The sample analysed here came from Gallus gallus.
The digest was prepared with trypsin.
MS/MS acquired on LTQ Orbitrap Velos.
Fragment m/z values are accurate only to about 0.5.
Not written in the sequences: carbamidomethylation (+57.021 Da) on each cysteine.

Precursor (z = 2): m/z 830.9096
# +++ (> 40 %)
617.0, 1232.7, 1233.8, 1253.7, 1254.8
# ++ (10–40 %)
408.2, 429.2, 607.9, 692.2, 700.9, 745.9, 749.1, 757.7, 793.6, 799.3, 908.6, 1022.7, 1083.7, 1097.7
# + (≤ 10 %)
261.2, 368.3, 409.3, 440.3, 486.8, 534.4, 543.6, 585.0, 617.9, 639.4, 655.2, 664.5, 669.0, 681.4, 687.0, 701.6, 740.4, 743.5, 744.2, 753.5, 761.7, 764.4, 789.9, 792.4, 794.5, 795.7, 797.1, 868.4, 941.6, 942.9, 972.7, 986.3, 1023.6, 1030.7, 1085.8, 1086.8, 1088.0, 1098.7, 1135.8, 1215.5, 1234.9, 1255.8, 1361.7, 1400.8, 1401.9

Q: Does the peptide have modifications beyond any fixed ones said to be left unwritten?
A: Yes. To report: oxidation on M13.

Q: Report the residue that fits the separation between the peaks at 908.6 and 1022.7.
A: Observed 114.1, residue mass 114.0, matched to asparagine (N).

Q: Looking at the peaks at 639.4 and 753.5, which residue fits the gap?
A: Gap: 114.1 | Match: asparagine (N) | Residue mass: 114.0

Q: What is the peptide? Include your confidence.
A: AVEEPLNDTKGVM[Oxidation]LE, 99%

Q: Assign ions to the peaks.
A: 1232.7: y11, 617.0: y11 2+, 1253.7: b12, 1233.8: y11 M+1, 1254.8: b12 M+1, 757.7: b14 2+, 692.2: y6 or b13-H2O 2+, 1022.7: y9, 908.6: y8, 408.2: y3, 745.9: y13 2+, 793.6: y7, 700.9: b13 2+, 429.2: b4, 607.9: y11-H2O 2+, 1097.7: b10, 1135.8: y10, 795.7: y14 2+, 868.4: b8, 1400.8: b13, 794.5: y7 M+1, 1023.6: y9 M+1, 639.4: b6, 1098.7: b10 M+1, 1215.5: y11-NH3, 681.4: y12 2+, 1401.9: b13 M+1, 753.5: b7, 261.2: y2, 1361.7: y12, 941.6: a9

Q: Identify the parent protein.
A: Leukocyte surface antigen CD47 (CD47, A0A8V0XHV1), residues 318 to 332.

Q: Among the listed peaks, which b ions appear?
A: b4, b6, b7, b8, b10, b12, b13 and b14.

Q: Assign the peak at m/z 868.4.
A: m/z 868.4 is identified as b8, representing the first 8 residues (AVEEPLND), charge 1+.

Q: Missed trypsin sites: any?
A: After K10; 1 in total.